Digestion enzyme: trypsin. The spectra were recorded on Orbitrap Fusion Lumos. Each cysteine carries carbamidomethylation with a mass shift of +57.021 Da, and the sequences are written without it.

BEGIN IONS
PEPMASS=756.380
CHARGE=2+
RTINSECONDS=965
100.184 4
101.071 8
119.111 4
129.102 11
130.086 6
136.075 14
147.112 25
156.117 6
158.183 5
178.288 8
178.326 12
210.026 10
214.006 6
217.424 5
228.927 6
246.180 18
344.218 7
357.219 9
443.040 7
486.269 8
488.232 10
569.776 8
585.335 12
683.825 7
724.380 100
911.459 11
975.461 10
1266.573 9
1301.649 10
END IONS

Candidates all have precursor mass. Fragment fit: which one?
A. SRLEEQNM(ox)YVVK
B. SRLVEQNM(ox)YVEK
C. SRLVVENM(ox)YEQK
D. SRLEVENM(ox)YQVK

D (SRLEVENM(ox)YQVK).

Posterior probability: 0.99
Peak identities:
ion	m/z
immonium Q	101.071
y_1-H2O	129.102
y_1-NH3	130.086
immonium Y	136.075
y_1	147.112
y_2	246.180
b_3	357.219
b_4	486.269
b_8²⁺	488.232
b_5	585.335
precursor-CH4SO²⁺	724.380
b_8-CH4SO	911.459
b_8	975.461
b_10	1266.573
b_11-CH4SO	1301.649